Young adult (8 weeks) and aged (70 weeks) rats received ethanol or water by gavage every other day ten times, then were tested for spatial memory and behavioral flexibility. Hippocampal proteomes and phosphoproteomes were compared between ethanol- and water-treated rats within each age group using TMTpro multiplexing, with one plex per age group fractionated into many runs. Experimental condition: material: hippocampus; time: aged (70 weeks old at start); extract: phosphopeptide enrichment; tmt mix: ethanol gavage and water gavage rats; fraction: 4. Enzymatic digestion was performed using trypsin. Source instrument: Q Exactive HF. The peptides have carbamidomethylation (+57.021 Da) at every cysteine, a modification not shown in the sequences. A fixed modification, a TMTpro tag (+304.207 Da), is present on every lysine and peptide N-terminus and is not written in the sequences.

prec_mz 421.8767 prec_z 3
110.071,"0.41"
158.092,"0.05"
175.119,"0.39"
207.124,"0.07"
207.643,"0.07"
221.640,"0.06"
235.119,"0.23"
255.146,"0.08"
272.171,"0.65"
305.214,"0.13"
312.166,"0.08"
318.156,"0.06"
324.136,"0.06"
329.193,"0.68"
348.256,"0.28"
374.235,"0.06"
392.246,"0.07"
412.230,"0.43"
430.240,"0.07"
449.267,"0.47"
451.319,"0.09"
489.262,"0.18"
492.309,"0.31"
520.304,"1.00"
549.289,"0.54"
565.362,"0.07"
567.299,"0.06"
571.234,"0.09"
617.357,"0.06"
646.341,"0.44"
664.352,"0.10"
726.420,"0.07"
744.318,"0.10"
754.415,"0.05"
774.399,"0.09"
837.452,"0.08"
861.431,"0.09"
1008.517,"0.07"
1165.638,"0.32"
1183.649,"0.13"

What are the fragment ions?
{"imm H": 110.07, "y1-NH3": 158.09, "y1": 175.12, "internal PH-CO": 207.12, "internal PH": 235.12, "tag ion": 305.21, "y3-NH3": 312.17, "y5(2+)": 324.14, "y3": 329.19, "b1": 392.25, "y4-H3PO4": 412.23, "b2": 449.27, "a3": 492.31, "b3": 520.30, "y5-H3PO4": 549.29, "b4": 617.36, "y6-H3PO4": 646.34, "a5": 726.42, "y6": 744.32, "b5": 754.42, "y8-H3PO4": 774.40, "b6-H3PO4": 837.45}

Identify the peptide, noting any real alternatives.
1. SGAPHT(ph)PGR 99%

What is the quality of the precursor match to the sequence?
By calculation the m/z is 421.8771, which means an error of -0.8 ppm.

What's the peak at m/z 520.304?
m/z 520.304 corresponds to b3, i.e. the first 3 residues (SGA), charge 1+.

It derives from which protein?
Cell death-inducing p53-target protein 1 (Cdip1, Q5U2U6), residues 22 to 30.